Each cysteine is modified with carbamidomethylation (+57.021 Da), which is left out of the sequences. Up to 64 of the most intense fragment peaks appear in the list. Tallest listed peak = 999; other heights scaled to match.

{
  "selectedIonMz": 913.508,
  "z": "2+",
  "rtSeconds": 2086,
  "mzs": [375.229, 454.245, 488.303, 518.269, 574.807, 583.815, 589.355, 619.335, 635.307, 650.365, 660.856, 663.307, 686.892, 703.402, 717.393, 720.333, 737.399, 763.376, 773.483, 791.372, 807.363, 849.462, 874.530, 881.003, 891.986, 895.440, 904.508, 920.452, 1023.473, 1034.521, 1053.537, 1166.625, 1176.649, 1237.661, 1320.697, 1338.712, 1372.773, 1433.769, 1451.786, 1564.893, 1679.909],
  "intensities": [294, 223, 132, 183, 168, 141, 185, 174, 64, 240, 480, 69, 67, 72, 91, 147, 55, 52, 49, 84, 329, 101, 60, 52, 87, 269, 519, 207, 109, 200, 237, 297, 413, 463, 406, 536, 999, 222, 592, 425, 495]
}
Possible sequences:
1. KGGPNPVSNTTLATILDK (0.99)
Modified residues: none
Theoretical neutral mass: 1824.9945 Da
Explained intensity: 81%
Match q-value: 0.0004
Neutral mass: 1825.001 Da
Order not fixed by the main ion series: G2-N5, P6-V7, N9-T10
Marked peaks: 375.229 y3, 454.245 b5, 518.269 b11-H2O(2+), 574.807 b12-H2O(2+), 583.815 b12(2+), 589.355 y5, 619.335 b13(2+), 650.365 b7, 660.856 b14-H2O(2+), 686.892 y13(2+), 717.393 b15-H2O(2+), 737.399 b8, 773.483 y7, 849.462 y17(2+), 874.530 y8, 904.508 p-H2O(2+), 1053.537 b11, 1166.625 b12, 1176.649 y11, 1237.661 b13, 1320.697 b14-H2O, 1338.712 b14, 1372.773 y13, 1433.769 b15-H2O, 1451.786 b15, 1564.893 b16, 1679.909 b17

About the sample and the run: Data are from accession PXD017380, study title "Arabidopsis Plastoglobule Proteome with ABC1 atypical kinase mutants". Sampled organism(s): Arabidopsis thaliana. Cleavage enzyme: trypsin. MS/MS acquired on Q Exactive.